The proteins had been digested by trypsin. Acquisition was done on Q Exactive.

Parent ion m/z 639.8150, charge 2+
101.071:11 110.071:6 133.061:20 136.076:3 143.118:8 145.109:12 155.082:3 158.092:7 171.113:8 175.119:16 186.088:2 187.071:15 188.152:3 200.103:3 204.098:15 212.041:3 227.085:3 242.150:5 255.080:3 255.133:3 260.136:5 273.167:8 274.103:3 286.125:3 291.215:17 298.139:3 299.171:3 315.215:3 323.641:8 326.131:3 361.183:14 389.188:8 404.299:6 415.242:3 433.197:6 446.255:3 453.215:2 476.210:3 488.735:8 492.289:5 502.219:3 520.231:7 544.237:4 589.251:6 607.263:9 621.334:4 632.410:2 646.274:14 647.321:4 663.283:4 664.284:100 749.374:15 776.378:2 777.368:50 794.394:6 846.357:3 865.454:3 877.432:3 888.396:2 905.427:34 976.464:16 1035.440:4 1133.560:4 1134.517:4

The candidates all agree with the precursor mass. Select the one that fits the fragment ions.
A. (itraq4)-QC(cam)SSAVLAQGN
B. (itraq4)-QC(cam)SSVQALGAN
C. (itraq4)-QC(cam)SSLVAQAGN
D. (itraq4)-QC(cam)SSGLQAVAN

D - (itraq4)-QC(cam)SSGLQAVAN. A count of matched b and y ions gives 6 for A, 7 for B, 5 for C and 10 for D.

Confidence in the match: high, 99%
Identified fragments: b5 = 664.284 | b6 = 777.368 | b7 = 905.427 | y1 = 133.061 | b8 = 976.464 | y2-NH3 = 187.071 | a6 = 749.374 | y2 = 204.098 | b5-H2O = 646.274 | intact tag = 145.109 | imm Q = 101.071 | b4 = 607.263 | b1 = 273.167 | int(GL) = 171.113 | int(GL-CO) = 143.118 | b3 = 520.231 | b4-H2O = 589.251 | b2 = 433.197 | int(LQ) = 242.150 | a7 = 877.432 | b3-H2O = 502.219 | int(GLQ) = 299.171 | int(QA) = 200.103 | b7-NH3 = 888.396 | y2-H2O = 186.088